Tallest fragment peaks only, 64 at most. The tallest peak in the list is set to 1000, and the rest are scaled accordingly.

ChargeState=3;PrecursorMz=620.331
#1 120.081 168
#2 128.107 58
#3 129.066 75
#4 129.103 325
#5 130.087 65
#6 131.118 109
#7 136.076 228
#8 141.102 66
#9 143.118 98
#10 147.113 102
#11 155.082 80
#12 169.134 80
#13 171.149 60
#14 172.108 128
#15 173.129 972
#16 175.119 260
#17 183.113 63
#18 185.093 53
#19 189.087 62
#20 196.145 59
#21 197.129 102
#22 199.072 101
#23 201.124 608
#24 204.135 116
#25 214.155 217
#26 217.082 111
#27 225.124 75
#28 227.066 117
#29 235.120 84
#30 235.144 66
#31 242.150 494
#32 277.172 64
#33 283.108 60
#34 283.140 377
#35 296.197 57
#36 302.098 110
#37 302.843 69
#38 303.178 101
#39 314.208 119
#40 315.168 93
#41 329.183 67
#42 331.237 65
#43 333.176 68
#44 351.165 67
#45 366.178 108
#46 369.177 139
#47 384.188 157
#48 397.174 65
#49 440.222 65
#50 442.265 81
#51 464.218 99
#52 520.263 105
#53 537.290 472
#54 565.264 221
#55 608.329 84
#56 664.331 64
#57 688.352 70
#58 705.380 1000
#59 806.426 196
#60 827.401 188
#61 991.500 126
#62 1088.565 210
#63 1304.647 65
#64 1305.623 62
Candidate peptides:
  SLLQISEPGQTPAPHQR: 0.99
Modifications: none; Explained intensity: 63%; Cleavages seen: 12 of 16; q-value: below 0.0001; Protein: Chaperone protein HscA (hscA, B4EZU4); Protein's organism: Proteus mirabilis; Precursor neutral mass: 1857.971 Da
Fragment ions: 155.082 [int PG]; 173.129 [a2]; 175.119 [y1]; 183.113 [b2-18]; 189.087 [int SE-28]; 199.072 [int SE-18]; 201.124 [b2]; 214.155 [int LQ-28]; 217.082 [int SE]; 235.120 [int PH]; 242.150 [int LQ]; 283.140 [int PGQ]; 296.197 [b3-18]; 303.178 [y2]; 314.208 [b3]; 329.183 [int QIS]; 384.188 [int PGQT]; 442.265 [b4]; 520.263 [y4-17]; 537.290 [y4]; 608.329 [y5]; 688.352 [y6-17]; 705.380 [y6]; 806.426 [y7]; 991.500 [y9]; 1088.565 [y10]; 1304.647 [y12]
Apparently also in the isolation window: EDGIYVTMEGK (2+), giving 147.113 [y1]; 204.135 [y2]; 302.098 [b3]; 333.176 [y3]; 464.218 [y4]; 565.264 [y5]; 664.331 [y6]; 827.401 [y7]

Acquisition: Species in the dataset: Candida albicans and Proteus mirabilis HI4320. Conditions of this sample: strain: HI4320; medium: KBM cell culture medium; treatment: none (unconditioned medium); time: 5 h. For digestion, trypsin was used. The mass spectrometer was Q Exactive HF.